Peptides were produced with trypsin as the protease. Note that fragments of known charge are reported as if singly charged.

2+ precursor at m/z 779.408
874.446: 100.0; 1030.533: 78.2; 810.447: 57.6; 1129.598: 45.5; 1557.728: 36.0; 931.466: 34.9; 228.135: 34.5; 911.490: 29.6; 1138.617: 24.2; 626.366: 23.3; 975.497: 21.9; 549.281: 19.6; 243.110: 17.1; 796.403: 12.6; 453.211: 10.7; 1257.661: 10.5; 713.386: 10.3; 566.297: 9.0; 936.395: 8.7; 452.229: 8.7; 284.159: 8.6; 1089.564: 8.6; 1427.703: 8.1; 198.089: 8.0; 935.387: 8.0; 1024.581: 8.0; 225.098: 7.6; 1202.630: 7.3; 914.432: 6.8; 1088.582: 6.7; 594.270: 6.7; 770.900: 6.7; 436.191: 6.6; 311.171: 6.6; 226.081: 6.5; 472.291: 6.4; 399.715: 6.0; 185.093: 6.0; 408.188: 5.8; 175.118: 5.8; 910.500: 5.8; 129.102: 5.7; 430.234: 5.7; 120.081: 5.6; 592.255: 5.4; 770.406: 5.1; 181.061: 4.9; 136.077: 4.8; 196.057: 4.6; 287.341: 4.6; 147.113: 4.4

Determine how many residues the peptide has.
Residue count: 13.

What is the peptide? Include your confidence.
QNLNLTPIDIM[Oxidation]NR (very strong)

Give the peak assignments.
175.118 y1; 436.191 y3; 549.281 y4; 874.446 y7; 975.497 y8; 1088.582 y9; 1202.630 y10; 243.110 b2; 810.447 y7-CH4SO; 1024.581 y9-CH4SO; 1138.617 y10-CH4SO; 225.098 b2-H2O; 226.081 b2-NH3; 452.229 b4-H2O; 453.211 b4-NH3; 566.297 b5-NH3; 770.406 prec-H2O 2+; 770.900 prec-NH3 2+

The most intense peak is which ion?
m/z 874.446 is assigned as y7, that is, the last 7 residues (PIDIMNR), charge 1+.

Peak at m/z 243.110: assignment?
You are looking at b2 at m/z 243.110, which corresponds to the first 2 residues (QN), charge 1+.

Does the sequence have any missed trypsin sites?
No site was missed.